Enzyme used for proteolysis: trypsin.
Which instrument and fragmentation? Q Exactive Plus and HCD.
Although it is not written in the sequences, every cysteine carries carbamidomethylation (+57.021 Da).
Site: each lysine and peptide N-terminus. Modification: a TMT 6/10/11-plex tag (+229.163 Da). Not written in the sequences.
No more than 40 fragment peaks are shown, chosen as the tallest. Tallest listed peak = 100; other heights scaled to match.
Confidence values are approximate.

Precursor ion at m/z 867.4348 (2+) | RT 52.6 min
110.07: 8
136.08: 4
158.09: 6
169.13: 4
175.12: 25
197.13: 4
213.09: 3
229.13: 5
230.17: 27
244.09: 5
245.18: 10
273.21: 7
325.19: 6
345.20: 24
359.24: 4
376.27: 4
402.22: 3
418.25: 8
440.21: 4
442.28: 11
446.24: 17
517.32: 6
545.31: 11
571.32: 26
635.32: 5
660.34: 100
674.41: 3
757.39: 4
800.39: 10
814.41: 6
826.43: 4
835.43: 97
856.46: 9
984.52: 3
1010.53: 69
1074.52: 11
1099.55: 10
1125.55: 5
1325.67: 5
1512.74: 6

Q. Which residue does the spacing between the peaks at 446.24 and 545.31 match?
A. Here the gap is 99.07, a match for valine (V) with its residue mass of 99.07.

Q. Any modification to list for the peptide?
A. Yes, list oxidation on M10.

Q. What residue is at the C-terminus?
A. R = arginine.

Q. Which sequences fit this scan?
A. DTVDPVQDEM(ox)LAR (confidence 90%)

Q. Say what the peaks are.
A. 158.09 y1-NH3 | 169.13 internal PV-CO | 175.12 y1 | 197.13 internal PV | 213.09 internal DP | 229.13 y2-NH3 | 230.17 cleaved tag | 244.09 internal QD | 325.19 internal PVQ | 345.20 b1 | 359.24 y3 | 418.25 a2 | 440.21 internal DPVQ | 442.28 y4-CH4SO | 446.24 b2 | 517.32 a3 | 545.31 b3 | 571.32 y5-CH4SO | 635.32 y5 | 660.34 b4 | 757.39 b5 | 814.41 y7-CH4SO | 835.43 prec-CH4SO^2+ | 856.46 b6 | 984.52 b7 | 1010.53 y9-CH4SO | 1074.52 y9 | 1099.55 b8 | 1125.55 y10-CH4SO | 1325.67 y12-CH4SO

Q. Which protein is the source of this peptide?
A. DNA replication licensing factor MCM2 (Mcm2, P97310), residues 665 to 677.

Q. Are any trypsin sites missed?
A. Zero missed sites.